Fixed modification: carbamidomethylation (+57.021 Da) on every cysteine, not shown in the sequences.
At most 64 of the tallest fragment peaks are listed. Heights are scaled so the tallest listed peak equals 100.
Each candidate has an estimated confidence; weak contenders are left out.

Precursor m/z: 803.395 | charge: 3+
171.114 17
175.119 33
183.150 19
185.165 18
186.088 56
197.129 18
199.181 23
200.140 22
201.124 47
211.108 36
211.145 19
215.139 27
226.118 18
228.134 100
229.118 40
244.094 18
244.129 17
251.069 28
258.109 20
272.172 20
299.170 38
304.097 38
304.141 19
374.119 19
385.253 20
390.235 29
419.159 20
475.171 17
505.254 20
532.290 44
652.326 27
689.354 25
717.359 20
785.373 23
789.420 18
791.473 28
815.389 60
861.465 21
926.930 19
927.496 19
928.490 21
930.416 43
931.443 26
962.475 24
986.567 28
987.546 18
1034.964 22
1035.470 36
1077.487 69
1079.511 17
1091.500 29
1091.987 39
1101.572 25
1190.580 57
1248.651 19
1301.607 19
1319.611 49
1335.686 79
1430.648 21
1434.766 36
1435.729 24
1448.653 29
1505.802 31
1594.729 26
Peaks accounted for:
186.088	b2
299.170	b3
689.354	y6
962.475	y18++
986.567	y9
1101.572	y10
1248.651	y11
1335.686	y12
1434.766	y13
1505.802	y14
Putative IDs: {"NALDAAM[Oxidation]EAAVSFDALLNDANKK": "90%"}
PTMs: oxidation on M7; Monoisotopic mass: 2407.1689 Da; Share of listed intensity explained: 19%; Order not shown by the fragments: N1-A2, D4-A5, A6-A9, A15-L17, N18-K23
Likely interfering peptide: VQLTDEEFQELFDYFDKDK [z=3] - b2 228.134, y3 390.235, y5 652.326, y6 815.389, y7 930.416, y8 1077.487, y10 1319.611, b13 1594.729

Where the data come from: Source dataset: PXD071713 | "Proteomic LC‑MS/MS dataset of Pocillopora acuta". Organism: Pocillopora acuta. Digestion of the proteins employed trypsin. Acquisition: HCD on Q Exactive HF.